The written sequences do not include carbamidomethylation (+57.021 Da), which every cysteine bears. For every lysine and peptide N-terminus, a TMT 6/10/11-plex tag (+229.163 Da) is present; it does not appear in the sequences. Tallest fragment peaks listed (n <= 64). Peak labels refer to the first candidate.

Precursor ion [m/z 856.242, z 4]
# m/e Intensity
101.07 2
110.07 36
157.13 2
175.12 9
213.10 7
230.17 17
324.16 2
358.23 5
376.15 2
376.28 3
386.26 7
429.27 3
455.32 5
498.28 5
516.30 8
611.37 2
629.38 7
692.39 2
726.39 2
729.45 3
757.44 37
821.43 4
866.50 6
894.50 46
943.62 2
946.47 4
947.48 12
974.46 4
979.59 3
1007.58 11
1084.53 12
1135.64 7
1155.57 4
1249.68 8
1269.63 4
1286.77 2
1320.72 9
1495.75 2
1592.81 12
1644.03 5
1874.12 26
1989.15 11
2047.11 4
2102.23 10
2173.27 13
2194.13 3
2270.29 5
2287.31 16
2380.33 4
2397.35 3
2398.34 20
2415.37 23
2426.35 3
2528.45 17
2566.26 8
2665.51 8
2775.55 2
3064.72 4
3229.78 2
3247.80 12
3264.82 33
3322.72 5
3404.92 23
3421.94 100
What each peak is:
* 101.07 = imm Q
* 110.07 = imm H
* 175.12 = y1
* 230.17 = whole tag
* 358.23 = b1
* 429.27 = b2
* 516.30 = b3
* 611.37 = b4-H2O
* 629.38 = b4
* 729.45 = a5
* 757.44 = b5
* 866.50 = a6
* 894.50 = b6
* 943.62 = y6
* 979.59 = a7
* 1007.58 = b7
* 1135.64 = b8
* 1249.68 = b9
* 1286.77 = y9
* 1320.72 = b10
* 1644.03 = y10
* 1874.12 = y12
* 1989.15 = y13
* 2102.23 = y14
* 2173.27 = y15
* 2270.29 = y16-NH3
* 2287.31 = y16
* 2397.35 = y17-H2O
* 2398.34 = y17-NH3
* 2415.37 = y17
* 2528.45 = y18
* 2665.51 = y19
* 2775.55 = y20-H2O
* 3064.72 = y23
* 3421.94 = p
Top candidate: QASIQHIQNAIDTEKSQQALVQKR, very strong, 99%
Mods: only the fixed ones
Chemical formula: C139[13C]12H256N41[15N]3O45
Share of listed intensity explained: 72%
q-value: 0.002
Source protein: ATP synthase peripheral stalk subunit b, mitochondrial (ATP5PB, P24539)
Taxon: Homo sapiens
Measured neutral mass: 3420.939 Da

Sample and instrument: The material is from Homo sapiens. Conditions of this sample: material: esophageal biopsy; multiplexed: Barrett's esophagus, paired adjacent normal and non-Barrett's control biopsies. Proteins were digested with trypsin. Spectra from Q Exactive HF-X. Multiply charged fragments may be listed at their singly charged m/z, since the data were charge-deconvoluted.